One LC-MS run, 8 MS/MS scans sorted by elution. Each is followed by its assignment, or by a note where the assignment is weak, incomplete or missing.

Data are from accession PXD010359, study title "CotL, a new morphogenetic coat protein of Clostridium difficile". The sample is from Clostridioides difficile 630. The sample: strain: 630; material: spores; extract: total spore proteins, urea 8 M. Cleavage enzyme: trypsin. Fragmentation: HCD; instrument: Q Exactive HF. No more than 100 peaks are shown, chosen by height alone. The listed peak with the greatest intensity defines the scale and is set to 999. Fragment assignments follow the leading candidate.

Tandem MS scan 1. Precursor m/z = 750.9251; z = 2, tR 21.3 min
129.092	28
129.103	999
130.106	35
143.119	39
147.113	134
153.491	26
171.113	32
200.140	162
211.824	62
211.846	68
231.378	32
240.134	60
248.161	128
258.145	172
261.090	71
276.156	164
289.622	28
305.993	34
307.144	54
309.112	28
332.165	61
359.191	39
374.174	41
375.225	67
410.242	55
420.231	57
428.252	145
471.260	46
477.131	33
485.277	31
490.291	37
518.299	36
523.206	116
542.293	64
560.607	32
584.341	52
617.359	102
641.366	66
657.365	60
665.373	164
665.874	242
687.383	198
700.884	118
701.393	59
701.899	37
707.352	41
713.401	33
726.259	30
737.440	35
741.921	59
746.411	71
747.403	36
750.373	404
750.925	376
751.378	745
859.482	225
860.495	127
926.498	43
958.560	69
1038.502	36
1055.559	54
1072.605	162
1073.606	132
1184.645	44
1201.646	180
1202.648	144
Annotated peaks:
129.103 y1-H2O
130.106 y1-H2O M+1
143.119 a2
147.113 y1
171.113 b2
200.140 AK internal
258.145 y2-H2O
276.156 y2
375.225 y3
410.242 b4-H2O
428.252 b4
471.260 KENV internal
485.277 LENK internal
542.293 b5
617.359 y5
641.366 b6
665.373 y11^2+
665.874 y11^2+ M+1
741.921 prec-NH3^2+
746.411 y6
859.482 y7
958.560 y8
1072.605 y9
1073.606 y9 M+1
1201.646 y10
1202.648 y10 M+1
Proposed sequence: VAKENVLENKVEK at M+1
Estimated probability: 99%
Modifications: none
Intensity explained: 51%
Order not fixed by the main ion series: V1-A2, N9-K10

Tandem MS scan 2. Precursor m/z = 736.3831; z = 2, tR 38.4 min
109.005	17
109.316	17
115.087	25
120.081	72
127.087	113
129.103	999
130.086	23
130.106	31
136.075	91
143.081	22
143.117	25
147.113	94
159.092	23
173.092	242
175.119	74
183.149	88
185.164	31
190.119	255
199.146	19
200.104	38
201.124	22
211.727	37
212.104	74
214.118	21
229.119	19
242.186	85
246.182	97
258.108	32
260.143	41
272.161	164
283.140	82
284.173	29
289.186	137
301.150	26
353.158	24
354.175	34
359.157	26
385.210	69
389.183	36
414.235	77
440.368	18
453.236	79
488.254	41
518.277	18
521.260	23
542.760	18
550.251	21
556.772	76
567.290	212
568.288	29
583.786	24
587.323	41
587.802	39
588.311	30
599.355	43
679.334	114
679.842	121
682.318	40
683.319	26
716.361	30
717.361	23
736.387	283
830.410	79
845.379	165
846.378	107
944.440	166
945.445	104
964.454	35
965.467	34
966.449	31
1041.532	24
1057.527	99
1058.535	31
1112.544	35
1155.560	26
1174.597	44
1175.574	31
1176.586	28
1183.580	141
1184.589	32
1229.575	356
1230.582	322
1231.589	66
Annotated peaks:
136.075 imm(Y)
175.119 y1
242.186 b2
301.150 KGD internal
385.210 GDIV internal
414.235 b4
567.290 y4
568.288 y4 M+1
679.334 y11^2+
682.318 y5
683.319 y5 M+1
845.379 y6
846.378 y6 M+1
944.440 y7
945.445 y7 M+1
1057.527 y8
1058.535 y8 M+1
1229.575 y10
1230.582 y10 M+1
1231.589 y10 M+2
Proposed sequence: IKGDIVYDTYQR at M+1
Estimated probability: 99%
Modifications: none
Intensity explained: 34%
Order not fixed by the main ion series: G3-D4, T9-Q11

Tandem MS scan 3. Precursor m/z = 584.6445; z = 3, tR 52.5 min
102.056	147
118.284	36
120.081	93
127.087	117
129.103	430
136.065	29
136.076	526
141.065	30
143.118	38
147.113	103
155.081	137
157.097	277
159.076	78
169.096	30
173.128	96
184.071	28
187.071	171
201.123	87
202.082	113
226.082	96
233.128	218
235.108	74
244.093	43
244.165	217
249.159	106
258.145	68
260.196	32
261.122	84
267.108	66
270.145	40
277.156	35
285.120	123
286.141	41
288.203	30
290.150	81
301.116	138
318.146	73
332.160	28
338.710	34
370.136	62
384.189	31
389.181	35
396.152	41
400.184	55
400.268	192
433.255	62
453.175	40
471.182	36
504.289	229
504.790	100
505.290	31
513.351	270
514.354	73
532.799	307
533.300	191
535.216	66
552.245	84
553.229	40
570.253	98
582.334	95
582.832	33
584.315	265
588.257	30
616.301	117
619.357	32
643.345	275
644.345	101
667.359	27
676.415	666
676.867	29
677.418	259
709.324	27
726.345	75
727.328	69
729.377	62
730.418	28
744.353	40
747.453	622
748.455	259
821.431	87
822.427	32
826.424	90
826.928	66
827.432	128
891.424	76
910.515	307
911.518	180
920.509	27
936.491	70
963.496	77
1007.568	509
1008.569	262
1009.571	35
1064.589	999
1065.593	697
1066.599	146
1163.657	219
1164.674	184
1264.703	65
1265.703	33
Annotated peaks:
102.056 imm(E)
127.087 GP-CO internal
129.103 a2
136.076 imm(Y)
147.113 y1
155.081 GP internal
157.097 b2
159.076 GE-CO internal
173.128 TV-CO internal
184.071 NS-H2O internal
187.071 GE internal
201.123 TV internal
202.082 NS internal
226.082 EN-H2O internal
233.128 PY-CO internal
235.108 YA internal
244.093 EN internal
244.165 y2
249.159 YL-CO internal
258.145 a3
261.122 PY internal
277.156 YL internal
286.141 b3
301.116 GEN internal
318.146 GPY internal
332.160 PYA internal
338.710 y5^2+
389.181 GPYA internal
400.184 b4
400.268 y3
433.255 YLR internal
504.289 y8^2+
504.790 y8^2+ M+1
505.290 y8^2+ M+2
513.351 y4
514.354 y4 M+1
532.799 y9^2+
533.300 y9^2+ M+1
570.253 b6-H2O
582.334 y10^2+
582.832 y10^2+ M+1
588.257 b6
676.415 y5
677.418 y5 M+1
726.345 b8-H2O
727.328 b8-NH3
730.418 y6-NH3
744.353 b8
747.453 y6
748.455 y6 M+1
826.424 y15^2+
826.928 y15^2+ M+1
827.432 y15^2+ M+2
910.515 y7
911.518 y7 M+1
1007.568 y8
1008.569 y8 M+1
1009.571 y8 M+2
1064.589 y9
1065.593 y9 M+1
1066.599 y9 M+2
1163.657 y10
1264.703 y11
1265.703 y11 M+1
Proposed sequence: VGENSTVGPYAYLRPK at M+1
Estimated probability: 99%
Modifications: none
Intensity explained: 82%
Order not fixed by the main ion series: none

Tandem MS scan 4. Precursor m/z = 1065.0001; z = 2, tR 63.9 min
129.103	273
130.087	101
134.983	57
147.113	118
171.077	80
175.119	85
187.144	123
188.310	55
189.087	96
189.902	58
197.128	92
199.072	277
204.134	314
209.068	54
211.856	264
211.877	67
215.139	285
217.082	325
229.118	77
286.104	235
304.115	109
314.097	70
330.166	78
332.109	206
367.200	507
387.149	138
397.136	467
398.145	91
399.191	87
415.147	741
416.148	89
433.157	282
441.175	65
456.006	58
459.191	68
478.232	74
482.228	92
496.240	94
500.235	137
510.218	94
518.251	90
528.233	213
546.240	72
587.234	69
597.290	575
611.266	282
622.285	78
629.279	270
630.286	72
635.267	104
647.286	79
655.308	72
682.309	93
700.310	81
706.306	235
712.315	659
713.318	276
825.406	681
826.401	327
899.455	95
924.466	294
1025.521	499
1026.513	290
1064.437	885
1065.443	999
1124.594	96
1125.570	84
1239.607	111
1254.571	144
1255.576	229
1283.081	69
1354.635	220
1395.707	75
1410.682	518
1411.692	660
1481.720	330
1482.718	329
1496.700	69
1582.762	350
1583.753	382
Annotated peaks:
129.103 y1-H2O
130.087 y1-NH3
147.113 y1
187.144 TL-CO internal
189.087 a2
197.128 TL-H2O internal
199.072 b2-H2O
204.134 y2
215.139 TL internal
217.082 b2
229.118 ID internal
304.115 a3
314.097 b3-H2O
330.166 DTL internal
332.109 b3
367.200 y3
415.147 b4-H2O
416.148 b4-H2O M+1
433.157 b4
478.232 y4-H2O
496.240 y4
528.233 b5-H2O
546.240 b5
597.290 y5
629.279 b6-H2O
630.286 b6-H2O M+1
647.286 b6
700.310 b7-H2O
712.315 y6
713.318 y6 M+1
825.406 y7
924.466 y8
1025.521 y9
1124.594 y10
1239.607 y11
1410.682 y13
1411.692 y13 M+1
1481.720 y14
1482.718 y14 M+1
1582.762 y15
1583.753 y15 M+1
Proposed sequence: ESDTLTAGNDVTVIDTEYGK at M+1
Estimated probability: 99%
Modifications: none
Intensity explained: 62%
Order not fixed by the main ion series: E1-S2, G8-N9

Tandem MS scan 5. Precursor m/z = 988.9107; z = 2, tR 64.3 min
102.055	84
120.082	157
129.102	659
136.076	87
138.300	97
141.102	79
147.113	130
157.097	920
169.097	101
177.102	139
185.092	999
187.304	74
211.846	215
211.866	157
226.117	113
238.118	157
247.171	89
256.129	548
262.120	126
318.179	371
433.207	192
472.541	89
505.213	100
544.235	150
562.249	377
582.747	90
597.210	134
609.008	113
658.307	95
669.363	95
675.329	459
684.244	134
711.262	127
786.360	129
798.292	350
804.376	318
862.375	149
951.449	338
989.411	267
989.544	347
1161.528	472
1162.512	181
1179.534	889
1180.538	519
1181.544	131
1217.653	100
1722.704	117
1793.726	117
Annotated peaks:
102.055 imm(E)
120.082 imm(F)
129.102 y1-H2O
141.102 PA-CO internal
147.113 y1
157.097 a2
169.097 PA internal
185.092 b2
238.118 b3-H2O
256.129 b3
318.179 y3
505.213 PMFE internal
544.235 y5
684.244 b7-H2O
786.360 y7
798.292 b8-H2O
1161.528 y10
Proposed sequence: SPASDDENPMFELEN[Ammonia-loss]GNK
Estimated probability: 35%
Competing matches: anything else (confidence 65%)

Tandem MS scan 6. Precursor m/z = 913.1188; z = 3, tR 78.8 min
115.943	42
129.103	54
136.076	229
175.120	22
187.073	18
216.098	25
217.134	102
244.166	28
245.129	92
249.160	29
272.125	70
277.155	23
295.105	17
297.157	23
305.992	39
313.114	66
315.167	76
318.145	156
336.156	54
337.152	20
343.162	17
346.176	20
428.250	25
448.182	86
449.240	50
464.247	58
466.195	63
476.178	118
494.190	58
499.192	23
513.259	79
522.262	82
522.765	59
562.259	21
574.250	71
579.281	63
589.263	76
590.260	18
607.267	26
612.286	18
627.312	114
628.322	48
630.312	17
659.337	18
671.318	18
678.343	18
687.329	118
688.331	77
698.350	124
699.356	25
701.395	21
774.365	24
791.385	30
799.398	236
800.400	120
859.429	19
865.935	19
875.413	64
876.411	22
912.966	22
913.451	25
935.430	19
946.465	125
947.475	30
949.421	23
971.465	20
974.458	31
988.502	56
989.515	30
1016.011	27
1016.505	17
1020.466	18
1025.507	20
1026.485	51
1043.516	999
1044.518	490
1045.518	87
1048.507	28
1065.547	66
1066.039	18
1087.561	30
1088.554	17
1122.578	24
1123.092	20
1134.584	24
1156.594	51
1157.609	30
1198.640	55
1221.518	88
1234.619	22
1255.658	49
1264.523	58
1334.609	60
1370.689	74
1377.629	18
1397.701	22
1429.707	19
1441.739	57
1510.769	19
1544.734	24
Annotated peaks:
136.076 imm(Y)
175.120 y1
187.073 b2
217.134 PF-CO internal
245.129 PF internal
249.160 YI-CO internal
277.155 YI internal
313.114 b4-H2O
318.145 TAY-H2O internal
336.156 TAY internal
346.176 PFT internal
464.247 y4
466.195 a5
476.178 b5-H2O
494.190 b5
513.259 y9-H2O^2+
522.262 y9^2+
522.765 y9^2+ M+1
579.281 a6
589.263 b6-H2O
607.267 b6
627.312 y5
698.350 y6
699.356 y6 M+1
799.398 y7
800.400 y7 M+1
946.465 y8
947.475 y8 M+1
1016.011 y19^2+
1016.505 y19^2+ M+1
1025.507 y9-H2O
1026.485 y9-NH3
1043.516 y9
1044.518 y9 M+1
1045.518 y9 M+2
1065.547 y20^2+
1156.594 y10
1429.707 y13
1544.734 y14
Proposed sequence: EGSGYIVTSIGKDSGEIPFTAYSTTR at M+1
Estimated probability: 99%
Modifications: none
Intensity explained: 65%
Order not fixed by the main ion series: E1-G2, S3-Y5, T8-K12, S14-E16, S23-T25

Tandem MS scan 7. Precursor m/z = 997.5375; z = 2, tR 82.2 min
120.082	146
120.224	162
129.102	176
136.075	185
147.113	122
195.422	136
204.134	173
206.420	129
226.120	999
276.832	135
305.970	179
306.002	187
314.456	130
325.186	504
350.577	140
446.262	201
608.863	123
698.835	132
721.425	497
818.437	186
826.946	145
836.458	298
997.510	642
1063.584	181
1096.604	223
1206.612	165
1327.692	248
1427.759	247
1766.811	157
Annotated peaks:
120.082 imm(F)
129.102 y1-H2O
136.075 imm(Y)
147.113 y1
204.134 y2
325.186 PQV internal
446.262 y4
721.425 y6
818.437 y7-H2O
836.458 y7
1063.584 y9
1327.692 y11
Proposed sequence: LDIPQVTYVQDFKIEGK at M+1
Estimated probability: 90%
Modifications: none
Intensity explained: 42%
Order not fixed by the main ion series: L1-V6, T7-Y8, V9-Q10, F12-K13, I14-E15

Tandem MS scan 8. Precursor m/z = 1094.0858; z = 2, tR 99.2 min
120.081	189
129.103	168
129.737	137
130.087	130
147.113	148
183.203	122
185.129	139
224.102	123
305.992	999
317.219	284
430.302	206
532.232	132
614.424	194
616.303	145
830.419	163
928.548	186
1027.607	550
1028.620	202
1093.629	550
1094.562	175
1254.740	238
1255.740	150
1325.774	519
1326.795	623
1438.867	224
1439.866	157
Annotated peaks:
129.103 y1-H2O
130.087 y1-NH3
147.113 y1
185.129 LA internal
317.219 y3
430.302 y4
614.424 y6
928.548 y9
1027.607 y10
1254.740 y12
1255.740 y12 M+1
1325.774 y13
1438.867 y14
1439.866 y14 M+1
Proposed sequence: STSGASGAELANIVNEAALLAVK at M+1
Estimated probability: 90%
Modifications: none
Intensity explained: 48%
Order not fixed by the main ion series: S1-E9, N12-I13, N15-A17, A18-L19, A21-V22